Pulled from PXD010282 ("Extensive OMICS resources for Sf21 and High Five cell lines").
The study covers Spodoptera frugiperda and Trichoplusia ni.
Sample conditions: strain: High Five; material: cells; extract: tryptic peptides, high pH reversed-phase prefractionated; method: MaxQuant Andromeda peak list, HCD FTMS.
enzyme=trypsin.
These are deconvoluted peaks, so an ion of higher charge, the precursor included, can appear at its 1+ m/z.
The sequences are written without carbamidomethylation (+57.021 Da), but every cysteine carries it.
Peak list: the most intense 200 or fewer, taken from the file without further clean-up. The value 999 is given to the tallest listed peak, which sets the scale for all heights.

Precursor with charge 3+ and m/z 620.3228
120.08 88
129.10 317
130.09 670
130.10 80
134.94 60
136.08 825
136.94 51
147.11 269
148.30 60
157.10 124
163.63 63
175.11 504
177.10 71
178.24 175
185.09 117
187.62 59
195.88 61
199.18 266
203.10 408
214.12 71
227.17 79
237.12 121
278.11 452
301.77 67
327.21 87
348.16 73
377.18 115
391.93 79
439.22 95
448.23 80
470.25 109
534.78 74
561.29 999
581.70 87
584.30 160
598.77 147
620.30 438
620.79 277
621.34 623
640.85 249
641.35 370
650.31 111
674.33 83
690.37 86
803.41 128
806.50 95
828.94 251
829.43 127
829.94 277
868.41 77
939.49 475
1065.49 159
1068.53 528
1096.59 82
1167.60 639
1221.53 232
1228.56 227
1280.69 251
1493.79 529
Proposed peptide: TTYNVLVEHLQPSTEK
Confidence: very strong
Modifications: none
Bonds covered: 9 of 15
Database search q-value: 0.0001
Annotated peaks:
mz,ion
561.29,y5+
136.08,imm(Y)
130.09,y1-NH3+
1167.60,y10+
1493.79,y13+
1068.53,y9+
175.11,a2+
939.49,y8+
278.11,int YN
203.10,b2+
641.35,y11++ isotope
129.10,y1-H2O+
147.11,y1+
828.94,y14++
1280.69,y11+
640.85,y11++
584.30,y10++
185.09,b2-H2O+
377.18,int YNV
470.25,y8++
690.37,y12++
348.16,b3-H2O+
214.12,int NV